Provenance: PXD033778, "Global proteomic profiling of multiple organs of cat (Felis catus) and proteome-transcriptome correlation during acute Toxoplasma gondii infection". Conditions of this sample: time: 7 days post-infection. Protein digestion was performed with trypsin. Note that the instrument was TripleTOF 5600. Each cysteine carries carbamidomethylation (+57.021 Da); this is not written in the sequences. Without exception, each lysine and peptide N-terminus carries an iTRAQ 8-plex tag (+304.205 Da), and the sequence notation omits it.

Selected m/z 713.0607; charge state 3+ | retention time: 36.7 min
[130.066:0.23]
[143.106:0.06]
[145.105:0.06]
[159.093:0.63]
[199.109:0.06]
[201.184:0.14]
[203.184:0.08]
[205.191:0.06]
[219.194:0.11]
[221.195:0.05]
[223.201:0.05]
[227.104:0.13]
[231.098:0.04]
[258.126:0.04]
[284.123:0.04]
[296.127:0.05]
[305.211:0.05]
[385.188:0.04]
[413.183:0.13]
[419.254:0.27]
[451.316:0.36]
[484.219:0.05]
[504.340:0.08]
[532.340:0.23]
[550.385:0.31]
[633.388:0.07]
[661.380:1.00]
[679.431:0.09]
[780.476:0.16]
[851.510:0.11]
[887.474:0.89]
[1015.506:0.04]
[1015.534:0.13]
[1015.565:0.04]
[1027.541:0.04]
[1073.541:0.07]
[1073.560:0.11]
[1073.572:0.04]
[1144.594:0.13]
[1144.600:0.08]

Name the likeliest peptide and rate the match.
- NLEPEWAAAATEVK | confident, 99%

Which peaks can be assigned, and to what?
ion	m/z
y_1	451.316
y_2	550.385
y_3	679.431
y_4	780.476
y_5	851.510
b_1	419.254
b_2	532.340
b_3	661.380
b_5	887.474
b_6	1073.560
b_7	1144.594
a_2	504.340
a_3	633.388
int. EP-CO	199.109
int. EP	227.104
int. TE	231.098
int. PEW	413.183
int. PEWA	484.219
imm W	159.093
tag ion	305.211

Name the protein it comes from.
Protein disulfide-isomerase A6 (PDIA6, A0ABI7X3W3), residues 195 to 208.

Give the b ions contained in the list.
b1, b2, b3, b5, b6 and b7.

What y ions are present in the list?
y1, y2, y3, y4 and y5.

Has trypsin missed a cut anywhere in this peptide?
No.